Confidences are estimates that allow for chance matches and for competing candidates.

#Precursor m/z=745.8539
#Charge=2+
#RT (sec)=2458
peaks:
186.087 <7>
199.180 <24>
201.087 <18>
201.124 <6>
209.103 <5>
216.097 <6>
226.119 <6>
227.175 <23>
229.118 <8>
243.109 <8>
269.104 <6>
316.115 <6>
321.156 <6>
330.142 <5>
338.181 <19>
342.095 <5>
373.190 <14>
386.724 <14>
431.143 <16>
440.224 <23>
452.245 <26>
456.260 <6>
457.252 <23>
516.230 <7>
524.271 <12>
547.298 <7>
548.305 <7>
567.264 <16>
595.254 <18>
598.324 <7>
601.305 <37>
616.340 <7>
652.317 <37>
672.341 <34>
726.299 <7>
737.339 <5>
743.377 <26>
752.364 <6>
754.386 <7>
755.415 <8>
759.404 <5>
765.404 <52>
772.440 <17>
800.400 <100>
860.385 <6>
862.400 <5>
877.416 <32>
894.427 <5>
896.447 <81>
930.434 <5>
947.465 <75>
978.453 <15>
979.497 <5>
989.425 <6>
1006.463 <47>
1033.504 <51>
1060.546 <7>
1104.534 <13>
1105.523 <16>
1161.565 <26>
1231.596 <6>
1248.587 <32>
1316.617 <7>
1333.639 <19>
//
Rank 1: GGQSGAHMIQWYR - 99%
Formula: C65H95N21O18S; Backbone bonds with an ion: 9 of 12; Protein match: Uncharacterized protein (LMXM_31_3010, E9B384); Taxon: Leishmania mexicana; Measured neutral mass: 1489.693 Da
Ion assignments: 216.097 = int SGA | 243.109 = b3 | 321.156 = y2-NH3 | 330.142 = b4 | 338.181 = y2 | 373.190 = int MIQ | 524.271 = y3 | 567.264 = a7 | 595.254 = b7 | 652.317 = y4 | 726.299 = b8 | 737.339 = p-NH3(2+) | 765.404 = y5 | 896.447 = y6 | 1033.504 = y7 | 1104.534 = y8 | 1161.565 = y9 | 1248.587 = y10
Likely also present: RQVYTNDEVLDMPGVSTRR/3 at m/z 746.05, with 547.298 = b4 | 772.440 = y7 | 877.416 = b7 | 1006.463 = b8 | 1105.523 = b9 | 1333.639 = b11

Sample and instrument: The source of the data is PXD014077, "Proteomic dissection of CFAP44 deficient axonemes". The sample was taken from Leishmania mexicana MHOM/GT/2001/U1103. The sample: strain: MHOM/GT/2001/U1103 Cas9 T7; material: flagellar skeletons (axonemes) of promastigotes; genotype: parental (Cas9 T7); extract: detergent- and salt-insoluble flagellar skeleton fraction. Proteolytic enzyme: trypsin. Which instrument and fragmentation? Q Exactive and HCD.